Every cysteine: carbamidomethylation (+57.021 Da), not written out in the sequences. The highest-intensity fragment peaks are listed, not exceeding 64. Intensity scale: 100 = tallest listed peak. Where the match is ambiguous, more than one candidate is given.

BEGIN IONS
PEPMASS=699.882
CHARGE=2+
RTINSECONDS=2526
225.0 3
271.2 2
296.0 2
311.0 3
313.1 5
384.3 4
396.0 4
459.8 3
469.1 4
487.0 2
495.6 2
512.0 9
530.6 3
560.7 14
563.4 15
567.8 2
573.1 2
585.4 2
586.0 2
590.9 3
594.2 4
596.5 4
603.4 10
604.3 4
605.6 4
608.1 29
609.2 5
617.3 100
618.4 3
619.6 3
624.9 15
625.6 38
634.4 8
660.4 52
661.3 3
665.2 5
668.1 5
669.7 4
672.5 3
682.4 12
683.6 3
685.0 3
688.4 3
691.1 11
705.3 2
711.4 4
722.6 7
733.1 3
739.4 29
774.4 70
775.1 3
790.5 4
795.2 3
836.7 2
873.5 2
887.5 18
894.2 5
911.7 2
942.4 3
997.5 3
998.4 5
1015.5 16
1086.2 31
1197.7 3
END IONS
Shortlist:
#1 ALQAQINPHFLF: 0.99
Monoisotopic mass: 1397.7456 Da
Intensity explained: 71%
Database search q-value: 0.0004
Cleavage: one end was not made by the enzyme
Matched peaks:
- b3, 313.1
- b4, 384.3
- b5, 512.0
- b10++, 560.7
- y4, 563.4
- y10++, 608.1
- b11++, 617.3
- b6, 625.6
- y5, 660.4
- y5 isotope, 661.3
- prec-H2O++, 691.1
- a7, 711.4
- b7, 739.4
- y6, 774.4
- y7, 887.5
- y8-NH3, 998.4
- y8, 1015.5
- y9, 1086.2

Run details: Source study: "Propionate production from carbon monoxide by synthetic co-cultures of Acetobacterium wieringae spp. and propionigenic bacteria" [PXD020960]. The study covers Acetobacterium wieringae and Anaerotignum neopropionicum DSM 3847. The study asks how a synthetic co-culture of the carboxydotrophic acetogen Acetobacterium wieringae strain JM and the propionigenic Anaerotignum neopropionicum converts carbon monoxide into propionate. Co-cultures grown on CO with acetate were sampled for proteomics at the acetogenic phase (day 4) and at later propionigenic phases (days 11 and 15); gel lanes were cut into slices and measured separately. Conditions of this sample: strain: Acetobacterium wieringae strain JM + Anaerotignum neopropionicum DSM 3847; material: cell pellet; treatment: carbon monoxide with 20 mM acetate; medium: basal medium with 1 mM formate, 0.1 g/L yeast extract, 20 mM acetate, CO/N2/CO2 (50:30:20) headspace; time: day 4; extract: SDS lysate, in-gel trypsin digest; fraction: gel slice 2. Protein cleavage by trypsin. For these measurements the instrument was LTQ Orbitrap and fragmentation was done by CID. Fragments were measured at unit resolution, so match them within 0.5 m/z.